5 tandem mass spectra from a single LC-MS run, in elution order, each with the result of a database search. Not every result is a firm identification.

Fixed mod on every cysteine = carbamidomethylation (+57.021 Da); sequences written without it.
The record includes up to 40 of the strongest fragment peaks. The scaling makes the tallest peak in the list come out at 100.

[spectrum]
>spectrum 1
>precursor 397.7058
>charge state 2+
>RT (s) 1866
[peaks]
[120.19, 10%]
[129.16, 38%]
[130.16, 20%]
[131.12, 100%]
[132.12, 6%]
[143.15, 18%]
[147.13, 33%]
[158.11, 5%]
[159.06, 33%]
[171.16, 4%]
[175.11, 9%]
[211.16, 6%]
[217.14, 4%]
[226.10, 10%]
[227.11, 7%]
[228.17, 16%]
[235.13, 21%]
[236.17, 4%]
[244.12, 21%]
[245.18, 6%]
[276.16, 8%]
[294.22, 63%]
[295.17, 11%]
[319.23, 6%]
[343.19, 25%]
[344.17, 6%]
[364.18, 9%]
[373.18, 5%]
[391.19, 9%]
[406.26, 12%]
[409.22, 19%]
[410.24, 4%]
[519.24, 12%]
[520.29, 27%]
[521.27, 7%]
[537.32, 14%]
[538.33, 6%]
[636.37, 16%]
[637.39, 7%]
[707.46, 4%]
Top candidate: SAVQDFK (strong, 95%)
Precursor mass error: +0.0 ppm
Measured neutral mass: 793.397 Da
Peak identities:
y1	147.13
y2	294.22
y3	409.22
y4	537.32
y5	636.37
y6	707.46
b2	159.06
y1-H2O	129.16
y2-H2O	276.16
y3-H2O	391.19
y4-H2O	519.24
y4-NH3	520.29
a2	131.12
Imm-F	120.19
y3 13C	410.24
y4-NH3 13C	521.27
y4 13C	538.33
y5 13C	637.39

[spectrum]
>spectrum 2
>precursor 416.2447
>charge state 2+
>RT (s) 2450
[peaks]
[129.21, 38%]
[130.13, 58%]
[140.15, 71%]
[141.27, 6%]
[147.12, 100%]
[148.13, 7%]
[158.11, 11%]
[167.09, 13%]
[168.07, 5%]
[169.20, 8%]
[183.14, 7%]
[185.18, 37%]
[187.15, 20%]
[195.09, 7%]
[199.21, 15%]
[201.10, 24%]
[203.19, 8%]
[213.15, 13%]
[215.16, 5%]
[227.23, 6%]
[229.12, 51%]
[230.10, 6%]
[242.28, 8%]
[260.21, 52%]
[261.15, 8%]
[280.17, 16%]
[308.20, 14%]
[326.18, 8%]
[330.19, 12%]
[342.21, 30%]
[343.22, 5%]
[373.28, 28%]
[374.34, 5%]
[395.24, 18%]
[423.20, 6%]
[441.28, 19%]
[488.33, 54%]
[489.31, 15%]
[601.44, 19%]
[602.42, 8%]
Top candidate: ETLDLIK (strong, 95%)
Precursor mass error: -0.1 ppm
Measured neutral mass: 830.475 Da
Peak identities:
y1	147.12
y2	260.21
y3	373.28
y4	488.33
y5	601.44
y1-NH3	130.13
y2-H2O	242.28
b2-H2O	213.15
b3-H2O	326.18
b4-H2O	441.28
a2	203.19
y3 13C	374.34
y4 13C	489.31
y5 13C	602.42

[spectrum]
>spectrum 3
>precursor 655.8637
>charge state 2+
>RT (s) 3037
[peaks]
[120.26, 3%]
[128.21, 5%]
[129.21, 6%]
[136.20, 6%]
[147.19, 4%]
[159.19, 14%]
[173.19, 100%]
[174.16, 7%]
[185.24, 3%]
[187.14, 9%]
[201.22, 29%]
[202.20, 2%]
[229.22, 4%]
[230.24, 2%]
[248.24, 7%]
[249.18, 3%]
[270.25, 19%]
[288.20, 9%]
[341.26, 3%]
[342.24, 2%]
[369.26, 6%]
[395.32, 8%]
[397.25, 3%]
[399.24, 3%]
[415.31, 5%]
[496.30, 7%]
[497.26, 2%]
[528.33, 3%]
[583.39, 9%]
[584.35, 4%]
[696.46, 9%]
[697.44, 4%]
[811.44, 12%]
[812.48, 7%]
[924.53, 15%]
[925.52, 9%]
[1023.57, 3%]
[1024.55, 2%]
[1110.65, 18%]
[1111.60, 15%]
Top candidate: no reliable match
Measured neutral mass: 1309.713 Da

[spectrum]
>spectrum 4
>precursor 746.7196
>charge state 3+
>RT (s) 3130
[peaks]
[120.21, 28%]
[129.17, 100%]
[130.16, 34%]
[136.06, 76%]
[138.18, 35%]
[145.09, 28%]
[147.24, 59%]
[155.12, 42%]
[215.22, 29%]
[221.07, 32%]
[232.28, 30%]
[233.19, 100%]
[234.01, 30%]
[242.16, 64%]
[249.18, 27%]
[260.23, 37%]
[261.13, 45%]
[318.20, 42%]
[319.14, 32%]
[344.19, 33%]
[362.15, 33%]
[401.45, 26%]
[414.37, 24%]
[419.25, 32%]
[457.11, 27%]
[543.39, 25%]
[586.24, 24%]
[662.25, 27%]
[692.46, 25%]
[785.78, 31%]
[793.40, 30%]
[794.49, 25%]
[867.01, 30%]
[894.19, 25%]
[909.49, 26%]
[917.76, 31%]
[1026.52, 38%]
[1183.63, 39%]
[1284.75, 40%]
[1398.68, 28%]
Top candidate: unidentified
Measured neutral mass: 2237.137 Da

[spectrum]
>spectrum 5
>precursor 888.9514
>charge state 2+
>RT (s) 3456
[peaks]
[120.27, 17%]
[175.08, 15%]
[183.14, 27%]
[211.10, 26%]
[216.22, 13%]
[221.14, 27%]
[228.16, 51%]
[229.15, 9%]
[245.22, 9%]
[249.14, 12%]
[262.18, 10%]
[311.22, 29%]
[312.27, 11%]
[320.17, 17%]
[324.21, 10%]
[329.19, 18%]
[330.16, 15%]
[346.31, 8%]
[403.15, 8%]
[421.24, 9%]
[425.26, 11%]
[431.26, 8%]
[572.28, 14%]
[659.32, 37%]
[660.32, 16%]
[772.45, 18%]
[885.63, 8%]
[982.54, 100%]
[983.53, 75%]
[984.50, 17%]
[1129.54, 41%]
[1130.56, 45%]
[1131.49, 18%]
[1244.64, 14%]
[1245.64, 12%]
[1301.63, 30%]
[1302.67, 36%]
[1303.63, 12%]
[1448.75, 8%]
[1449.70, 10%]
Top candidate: no confident match
Measured neutral mass: 1775.888 Da

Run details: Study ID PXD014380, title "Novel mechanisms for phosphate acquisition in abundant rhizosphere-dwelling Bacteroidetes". The biological material was derived from Flavobacterium sp. 316. Conditions of this sample: strain: DSM2064 (UW101); treatment: phosphate deplete; dose: 50 µM KH2PO4; medium: Minimal A medium with glucose. Protein digestion was performed with trypsin. Analysis was carried out on Orbitrap Fusion ETD. Fragment tolerance: 0.5 m/z.